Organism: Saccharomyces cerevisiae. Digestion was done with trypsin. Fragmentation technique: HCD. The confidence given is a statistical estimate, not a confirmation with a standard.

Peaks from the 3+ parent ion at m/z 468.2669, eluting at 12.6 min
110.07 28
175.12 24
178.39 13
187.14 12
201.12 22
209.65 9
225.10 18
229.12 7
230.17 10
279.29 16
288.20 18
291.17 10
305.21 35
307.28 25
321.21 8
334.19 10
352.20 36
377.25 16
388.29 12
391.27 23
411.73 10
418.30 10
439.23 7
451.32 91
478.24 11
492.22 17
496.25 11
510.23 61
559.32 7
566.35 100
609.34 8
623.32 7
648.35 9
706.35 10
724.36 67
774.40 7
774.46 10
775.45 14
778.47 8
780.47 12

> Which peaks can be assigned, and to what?
566.35 → y2
451.32 → y1
724.36 → b7
352.20 → b3
305.21 → whole tag
110.07 → H immonium
201.12 → int LD-CO
225.10 → int HS
187.14 → a2
496.25 → b5
478.24 → b5-H2O
706.35 → b7-H2O
334.19 → b3-H2O
609.34 → b6
229.12 → int LD
439.23 → b4

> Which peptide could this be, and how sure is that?
TIHSGLDIDK(+304.21) (0.99)

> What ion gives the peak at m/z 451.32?
Ion: y1. m/z: 451.32. Corresponds to the last residue (K), charge 1+.

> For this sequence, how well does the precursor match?
Taking 468.2669 as the calculated m/z, the error equals 0.0 ppm.

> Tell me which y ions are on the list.
y1 and y2.

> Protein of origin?
Vacuolar-sorting protein SNF7 (SNF7, P39929), residues 116 to 125.